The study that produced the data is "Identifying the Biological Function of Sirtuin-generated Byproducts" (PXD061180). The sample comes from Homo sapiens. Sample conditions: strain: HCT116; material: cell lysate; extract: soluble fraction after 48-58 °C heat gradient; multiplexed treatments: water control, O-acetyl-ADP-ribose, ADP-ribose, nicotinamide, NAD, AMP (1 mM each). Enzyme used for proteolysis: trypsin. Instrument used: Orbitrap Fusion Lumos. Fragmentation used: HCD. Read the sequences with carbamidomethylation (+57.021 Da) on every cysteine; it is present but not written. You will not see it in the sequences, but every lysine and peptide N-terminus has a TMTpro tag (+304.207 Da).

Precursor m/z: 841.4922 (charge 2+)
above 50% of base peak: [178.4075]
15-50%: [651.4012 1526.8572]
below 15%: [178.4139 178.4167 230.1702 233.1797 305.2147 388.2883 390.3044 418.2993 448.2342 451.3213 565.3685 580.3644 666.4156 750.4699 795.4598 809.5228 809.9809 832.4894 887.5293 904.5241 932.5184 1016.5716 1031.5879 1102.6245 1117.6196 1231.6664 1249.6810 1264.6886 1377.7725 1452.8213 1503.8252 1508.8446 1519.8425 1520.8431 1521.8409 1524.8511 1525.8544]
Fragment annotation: 451.32 is y1 +K | 580.36 is y2 +E | 651.40 is y3 +A | 750.47 is y4 +V | 887.53 is y5 +H | 1016.57 is y6 +E | 1117.62 is y7 +T | 1264.69 is y8 +F | 418.30 is b1 +L | 565.37 is b2 +F | 666.42 is b3 +T | 795.46 is b4 +E | 932.52 is b5 +H | 1031.59 is b6 +V | 1102.62 is b7 +A | 1231.67 is b8 +E | 390.30 is a1 | 904.52 is a5 | 832.49 is precursor-H2O^2+ | 305.21 is tag ion
Potential peptides: {"LFTEHVAEK": "confident, 99%"}
Molecular formula: C65[13C]14H126N14[15N]4O21 | Theoretical neutral mass: 1680.9696 Da | Mass error: +0.1 ppm | Matched intensity: 39% | Source protein: CDK2-associated and cullin domain-containing protein 1 (CACUL1, Q86Y37) | Protein's organism: Homo sapiens